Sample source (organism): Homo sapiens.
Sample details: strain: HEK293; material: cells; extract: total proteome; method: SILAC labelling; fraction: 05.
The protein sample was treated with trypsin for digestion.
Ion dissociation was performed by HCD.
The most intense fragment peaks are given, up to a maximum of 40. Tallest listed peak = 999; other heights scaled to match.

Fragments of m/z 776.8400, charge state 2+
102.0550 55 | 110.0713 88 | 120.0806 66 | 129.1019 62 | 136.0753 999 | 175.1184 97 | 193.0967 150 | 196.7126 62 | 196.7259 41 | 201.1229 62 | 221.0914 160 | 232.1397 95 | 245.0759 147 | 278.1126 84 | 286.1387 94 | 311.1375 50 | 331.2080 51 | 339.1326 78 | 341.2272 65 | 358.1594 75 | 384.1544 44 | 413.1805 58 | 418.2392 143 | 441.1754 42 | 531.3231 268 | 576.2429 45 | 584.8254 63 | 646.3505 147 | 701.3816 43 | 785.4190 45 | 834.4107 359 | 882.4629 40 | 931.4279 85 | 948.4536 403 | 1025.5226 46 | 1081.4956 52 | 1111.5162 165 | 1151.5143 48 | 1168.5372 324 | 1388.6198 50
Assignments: 175.1184 -> y1+ | 232.1397 -> y2+ | 331.2080 -> y3+ | 418.2392 -> y4+ | 531.3231 -> y5+ | 646.3505 -> y6+ | 834.4107 -> y8+ | 948.4536 -> y9+ | 1111.5162 -> y10+ | 1168.5372 -> y11+ | 1388.6198 -> y13+ | 221.0914 -> b2+ | 384.1544 -> b3+ | 441.1754 -> b4+ | 931.4279 -> y9-NH3+ | 1151.5143 -> y11-NH3+ | 193.0967 -> a2+ | 413.1805 -> a4+ | 201.1229 -> internal LS | 278.1126 -> internal YN | 136.0753 -> imm(Y)
Likeliest peptide: YGYGYNGMDLSVGR as its M+1 isotope
Conf.: good
Bond coverage: 12 of 13
Organism: Homo sapiens
Order taken from the database: G7-M8